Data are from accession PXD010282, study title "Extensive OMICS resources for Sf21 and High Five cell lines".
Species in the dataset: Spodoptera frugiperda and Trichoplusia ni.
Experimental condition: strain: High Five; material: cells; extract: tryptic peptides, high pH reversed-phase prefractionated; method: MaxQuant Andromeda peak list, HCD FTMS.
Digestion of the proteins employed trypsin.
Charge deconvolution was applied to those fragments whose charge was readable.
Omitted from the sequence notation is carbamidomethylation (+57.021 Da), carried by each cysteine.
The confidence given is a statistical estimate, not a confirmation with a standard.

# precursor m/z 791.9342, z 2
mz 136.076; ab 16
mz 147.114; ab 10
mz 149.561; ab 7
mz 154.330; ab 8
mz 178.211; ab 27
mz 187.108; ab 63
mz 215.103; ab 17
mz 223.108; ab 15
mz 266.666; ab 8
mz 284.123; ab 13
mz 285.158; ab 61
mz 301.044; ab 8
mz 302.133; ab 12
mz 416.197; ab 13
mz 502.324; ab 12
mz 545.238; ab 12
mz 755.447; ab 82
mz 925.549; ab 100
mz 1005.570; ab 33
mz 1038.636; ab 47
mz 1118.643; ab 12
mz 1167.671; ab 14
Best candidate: [Carbamyl]-ALGMELGLPAALVER
Certainty: 0.40
Neutral mass: 1581.854 Da
Fragment ions:
* 755.45 = y7
* 925.55 = y9
* 1038.64 = y10
* 1167.67 = y11
* 285.16 = b3
* 416.20 = b4
* 545.24 = b5